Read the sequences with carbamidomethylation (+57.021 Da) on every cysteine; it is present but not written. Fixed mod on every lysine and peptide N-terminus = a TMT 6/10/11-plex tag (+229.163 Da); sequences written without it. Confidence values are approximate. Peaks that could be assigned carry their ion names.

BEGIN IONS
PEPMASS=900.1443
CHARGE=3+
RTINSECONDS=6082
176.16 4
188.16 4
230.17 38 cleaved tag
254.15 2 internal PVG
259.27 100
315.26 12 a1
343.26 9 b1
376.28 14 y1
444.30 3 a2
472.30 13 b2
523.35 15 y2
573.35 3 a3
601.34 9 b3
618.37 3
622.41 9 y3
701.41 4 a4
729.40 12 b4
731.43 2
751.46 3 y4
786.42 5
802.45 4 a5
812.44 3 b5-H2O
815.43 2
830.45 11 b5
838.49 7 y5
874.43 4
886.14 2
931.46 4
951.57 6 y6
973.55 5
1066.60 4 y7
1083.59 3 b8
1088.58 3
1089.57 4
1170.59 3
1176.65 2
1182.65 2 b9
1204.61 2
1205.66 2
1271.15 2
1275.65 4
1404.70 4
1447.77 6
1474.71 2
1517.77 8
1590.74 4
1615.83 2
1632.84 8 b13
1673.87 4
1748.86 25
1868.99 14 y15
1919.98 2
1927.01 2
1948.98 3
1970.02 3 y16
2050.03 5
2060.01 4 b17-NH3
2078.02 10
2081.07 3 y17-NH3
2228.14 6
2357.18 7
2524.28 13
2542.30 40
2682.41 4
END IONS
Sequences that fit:
  IEEQTPVGVLEADDLSEVFK, carrying a sodium ion in place of a proton (+21.982 Da) at an undetermined site	very likely, 90%
Taxon: Bacillus subtilis

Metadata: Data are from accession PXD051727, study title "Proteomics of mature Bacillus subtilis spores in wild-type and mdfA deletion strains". Origin (species): Bacillus subtilis PY79. Conditions of this sample: strain: PY79; material: mature spores; extract: high pH reversed-phase peptide fraction; fraction: 1. Protease for the digest: trypsin. The data come from Orbitrap Fusion.